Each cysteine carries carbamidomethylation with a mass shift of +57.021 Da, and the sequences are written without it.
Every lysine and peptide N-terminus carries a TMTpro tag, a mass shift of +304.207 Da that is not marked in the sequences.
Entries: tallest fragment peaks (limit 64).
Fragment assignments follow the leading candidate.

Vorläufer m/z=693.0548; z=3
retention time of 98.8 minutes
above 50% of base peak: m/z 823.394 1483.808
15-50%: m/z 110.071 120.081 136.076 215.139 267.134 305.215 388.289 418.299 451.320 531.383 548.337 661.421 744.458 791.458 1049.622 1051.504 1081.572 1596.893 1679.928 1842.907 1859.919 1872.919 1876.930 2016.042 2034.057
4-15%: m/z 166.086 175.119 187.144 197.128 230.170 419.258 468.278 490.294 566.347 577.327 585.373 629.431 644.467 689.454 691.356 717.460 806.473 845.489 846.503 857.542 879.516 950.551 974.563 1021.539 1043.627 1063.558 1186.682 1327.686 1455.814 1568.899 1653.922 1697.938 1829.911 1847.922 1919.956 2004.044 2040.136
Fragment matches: 120.081 (imm. F); 166.086 (y1); 267.134 (y2); 305.215 (whole tag); 419.258 (b1); 490.294 (b2); 577.327 (b3); 661.421 (int. IDK); 823.394 (b5); 1051.504 (b7); 1455.814 (a8); 1483.808 (b8); 1568.899 (a9); 1596.893 (b9); 1679.928 (b10-H2O); 1697.938 (b10)
Suggested sequence: NASDMIDKLTLTF, probability 0.99
PTMs: only the fixed ones | Theoretical neutral mass: 2076.1422 Da | Mass error: +0.2 ppm | Intensity explained: 39% | Bonds covered: 10 of 12 | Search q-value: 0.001 | Termini: one end was not made by the enzyme | Order not shown by the fragments: D4-M5, I6-D7

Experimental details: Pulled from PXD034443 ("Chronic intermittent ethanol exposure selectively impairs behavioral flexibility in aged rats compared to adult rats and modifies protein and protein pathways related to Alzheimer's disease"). Source organism: Rattus norvegicus. The sample: material: hippocampus; time: young adult (8 weeks old at start); tmt mix: ethanol gavage and water gavage rats; fraction: 10. Enzyme used for proteolysis: trypsin. Spectra were acquired on Q Exactive HF.